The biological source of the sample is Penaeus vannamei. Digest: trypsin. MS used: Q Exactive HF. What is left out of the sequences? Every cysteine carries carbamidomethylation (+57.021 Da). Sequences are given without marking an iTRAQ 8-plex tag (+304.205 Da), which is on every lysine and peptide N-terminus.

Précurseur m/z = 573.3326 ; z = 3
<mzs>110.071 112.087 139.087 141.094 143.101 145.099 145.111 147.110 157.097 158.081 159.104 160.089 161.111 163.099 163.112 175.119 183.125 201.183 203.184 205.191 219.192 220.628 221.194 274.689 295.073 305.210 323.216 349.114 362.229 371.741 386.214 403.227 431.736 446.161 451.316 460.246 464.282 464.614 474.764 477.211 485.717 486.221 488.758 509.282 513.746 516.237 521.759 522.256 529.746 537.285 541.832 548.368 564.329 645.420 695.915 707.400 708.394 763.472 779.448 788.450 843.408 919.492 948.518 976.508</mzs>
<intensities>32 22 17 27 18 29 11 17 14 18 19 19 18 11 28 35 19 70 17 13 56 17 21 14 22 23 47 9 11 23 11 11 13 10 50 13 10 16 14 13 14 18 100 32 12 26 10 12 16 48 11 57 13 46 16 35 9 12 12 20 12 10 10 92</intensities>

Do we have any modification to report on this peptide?
No modification to report.

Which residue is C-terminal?
Lysine [K].

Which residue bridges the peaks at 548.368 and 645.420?
A difference of 97.052 is observed; it matches proline (P), residue mass 97.053.

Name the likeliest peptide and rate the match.
* RASGEGGGPPPK, 99%

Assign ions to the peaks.
488.758 is b8²⁺, 976.508 is b8, 548.368 is y2, 451.316 is y1, 537.285 is b9²⁺, 323.216 is y3²⁺, 645.420 is y3, 371.741 is y4²⁺, 305.210 is tag ion, 112.087 is imm R-NH3, 274.689 is y2²⁺, 460.246 is b7²⁺, 431.736 is b6²⁺, 403.227 is b5²⁺, 948.518 is a8, 919.492 is b7

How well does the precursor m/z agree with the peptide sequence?
The calculated m/z equals 573.3317; accordingly, the error equals +1.6 ppm.

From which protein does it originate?
C2H2-type domain-containing protein (C7M84_025457, A0A423TY54), residues 133 to 144.

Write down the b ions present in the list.
b5, b6, b7, b8 and b9.

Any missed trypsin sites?
The peptide has 1, after R1.